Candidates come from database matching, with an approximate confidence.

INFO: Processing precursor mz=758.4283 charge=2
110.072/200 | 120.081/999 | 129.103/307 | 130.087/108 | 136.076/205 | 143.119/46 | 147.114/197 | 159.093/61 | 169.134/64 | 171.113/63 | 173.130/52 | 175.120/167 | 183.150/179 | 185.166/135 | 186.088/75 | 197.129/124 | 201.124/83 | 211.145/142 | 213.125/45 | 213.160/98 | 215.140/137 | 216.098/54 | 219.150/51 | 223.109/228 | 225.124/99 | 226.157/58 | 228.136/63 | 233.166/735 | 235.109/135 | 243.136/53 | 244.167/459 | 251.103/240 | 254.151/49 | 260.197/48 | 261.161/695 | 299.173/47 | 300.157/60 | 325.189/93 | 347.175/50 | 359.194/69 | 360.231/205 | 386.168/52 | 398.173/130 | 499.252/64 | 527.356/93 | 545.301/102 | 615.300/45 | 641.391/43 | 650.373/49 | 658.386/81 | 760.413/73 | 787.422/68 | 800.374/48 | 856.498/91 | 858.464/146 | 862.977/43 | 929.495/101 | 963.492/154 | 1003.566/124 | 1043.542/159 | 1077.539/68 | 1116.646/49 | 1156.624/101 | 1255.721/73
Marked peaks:
y1 +K: 147.114
y2 +P: 244.167
y3 +D: 359.194
y5 +SV: 545.301
y7 +EL: 787.422
y9 +AA: 929.495
y10 +N: 1043.542
y11 +L: 1156.624
b2 +FI: 261.161
b3 +V: 360.231
y1-H2O: 129.103
y1-NH3: 130.087
y2-H2O: 226.157
a2: 233.166
int LS-CO: 173.130
int IV-CO: 185.166
int NA: 186.088
int LS: 201.124
int IV: 213.160
int EL-CO: 215.140
int EL-H2O: 225.124
int LN: 228.136
int EL: 243.136
int LNA: 299.173
int NAAE: 386.168
imm F: 120.081
Proposed sequence: FIVLNAAELSVDPK (prob. 99%)
PTMs: none
Molecular formula: C70H114N16O21
Precursor mass error: +5.0 ppm
Cleavages seen: 9 of 13
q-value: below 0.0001
Measured neutral mass: 1514.842 Da

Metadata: Cleaved with trypsin. The fragmentation method was HCD.